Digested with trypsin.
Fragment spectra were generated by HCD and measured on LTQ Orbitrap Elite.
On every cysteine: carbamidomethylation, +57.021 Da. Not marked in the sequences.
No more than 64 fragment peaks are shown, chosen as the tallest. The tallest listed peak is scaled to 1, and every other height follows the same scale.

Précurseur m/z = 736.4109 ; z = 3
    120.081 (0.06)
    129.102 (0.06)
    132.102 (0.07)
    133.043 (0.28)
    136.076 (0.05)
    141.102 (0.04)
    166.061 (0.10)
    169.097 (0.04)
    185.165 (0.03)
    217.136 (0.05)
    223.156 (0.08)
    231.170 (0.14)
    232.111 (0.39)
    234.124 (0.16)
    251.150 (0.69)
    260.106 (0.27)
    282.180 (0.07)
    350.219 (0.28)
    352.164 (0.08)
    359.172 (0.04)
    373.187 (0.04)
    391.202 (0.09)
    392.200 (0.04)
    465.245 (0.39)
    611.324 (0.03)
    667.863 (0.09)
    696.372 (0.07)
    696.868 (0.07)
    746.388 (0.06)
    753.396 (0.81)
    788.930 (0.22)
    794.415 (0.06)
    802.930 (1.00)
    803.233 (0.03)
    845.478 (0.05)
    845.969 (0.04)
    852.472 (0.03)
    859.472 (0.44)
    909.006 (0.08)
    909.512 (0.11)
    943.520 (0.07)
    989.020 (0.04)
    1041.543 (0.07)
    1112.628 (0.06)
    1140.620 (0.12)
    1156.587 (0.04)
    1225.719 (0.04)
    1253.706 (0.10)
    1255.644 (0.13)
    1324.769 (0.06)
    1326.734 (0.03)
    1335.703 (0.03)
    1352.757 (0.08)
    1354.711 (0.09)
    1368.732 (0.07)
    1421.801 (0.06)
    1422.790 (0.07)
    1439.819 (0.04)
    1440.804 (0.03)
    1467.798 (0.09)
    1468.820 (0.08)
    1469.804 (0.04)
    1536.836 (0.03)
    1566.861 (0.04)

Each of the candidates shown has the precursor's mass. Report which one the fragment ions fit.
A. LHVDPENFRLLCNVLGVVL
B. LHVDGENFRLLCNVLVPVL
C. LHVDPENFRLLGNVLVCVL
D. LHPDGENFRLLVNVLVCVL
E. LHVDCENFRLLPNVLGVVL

C, i.e. LHVDPENFRLLGNVLVCVL.

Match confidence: fairly high, 90%
Explained peaks:
| m/z | ion |
|---|---|
| 120.081 | immonium F |
| 132.102 | y1 |
| 133.043 | immonium C(cam) |
| 223.156 | a2 |
| 231.170 | y2 |
| 232.111 | int. VC-28 |
| 251.150 | b2 |
| 260.106 | int. VC |
| 350.219 | b3 |
| 352.164 | int. HVD |
| 359.172 | int. VCV |
| 373.187 | y3-18 |
| 391.202 | y3 |
| 465.245 | b4 |
| 611.324 | b10(2+) |
| 667.863 | b11(2+) |
| 696.372 | b12(2+) |
| 696.868 | b12(2+) isotope |
| 753.396 | b13(2+) |
| 794.415 | b14-17(2+) |
| 802.930 | b14(2+) |
| 859.472 | b15(2+) |
| 909.006 | b16(2+) |
| 909.512 | b16(2+) isotope |
| 989.020 | b17(2+) |